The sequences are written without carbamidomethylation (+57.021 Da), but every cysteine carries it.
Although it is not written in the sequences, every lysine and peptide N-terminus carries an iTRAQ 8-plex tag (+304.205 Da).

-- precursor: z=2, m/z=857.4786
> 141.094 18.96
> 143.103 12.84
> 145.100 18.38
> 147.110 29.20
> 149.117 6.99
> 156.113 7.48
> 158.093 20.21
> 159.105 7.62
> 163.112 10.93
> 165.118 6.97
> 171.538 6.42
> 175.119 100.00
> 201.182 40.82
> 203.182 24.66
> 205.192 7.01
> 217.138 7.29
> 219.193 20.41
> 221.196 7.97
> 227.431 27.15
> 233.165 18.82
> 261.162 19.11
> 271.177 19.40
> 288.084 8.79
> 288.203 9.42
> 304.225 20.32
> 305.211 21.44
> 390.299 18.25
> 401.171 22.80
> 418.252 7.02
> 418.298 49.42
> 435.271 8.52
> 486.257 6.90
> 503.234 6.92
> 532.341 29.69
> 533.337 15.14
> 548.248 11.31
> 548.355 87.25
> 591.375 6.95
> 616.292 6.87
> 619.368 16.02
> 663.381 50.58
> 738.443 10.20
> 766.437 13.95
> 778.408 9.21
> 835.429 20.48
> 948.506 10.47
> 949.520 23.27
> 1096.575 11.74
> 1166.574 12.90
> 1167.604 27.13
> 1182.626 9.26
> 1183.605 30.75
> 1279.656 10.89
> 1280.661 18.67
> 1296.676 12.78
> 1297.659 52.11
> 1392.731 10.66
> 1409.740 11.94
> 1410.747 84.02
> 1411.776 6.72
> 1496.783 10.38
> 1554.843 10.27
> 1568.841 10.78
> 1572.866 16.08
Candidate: LNSFLGDDIFLR - 0.99
Theoretical neutral mass: 1712.9404 Da
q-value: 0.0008
Observed mass: 1712.943 Da
Residues the ladder does not order: none
Peak annotations: 158.09 is y1-NH3, 175.12 is y1, 271.18 is y2-NH3, 288.08 is int. GDD, 288.20 is y2, 305.21 is whole tag, 390.30 is a1, 418.25 is y3-NH3, 418.30 is b1, 435.27 is y3, 532.34 is b2, 548.36 is y4, 591.38 is a3, 619.37 is b3, 663.38 is y5, 738.44 is a4, 766.44 is b4, 778.41 is y6, 835.43 is y7, 948.51 is y8, 1182.63 is y10, 1296.68 is y11, 1409.74 is b10-NH3

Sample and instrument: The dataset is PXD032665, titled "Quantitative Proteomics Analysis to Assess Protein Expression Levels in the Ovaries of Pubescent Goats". The sample was taken from Capra hircus. Sample conditions: strain: Anhui white goat; material: ovary; itraq mix: prepubertal and pubertal ovaries. Digestion: trypsin. Analysis was carried out on Q Exactive HF.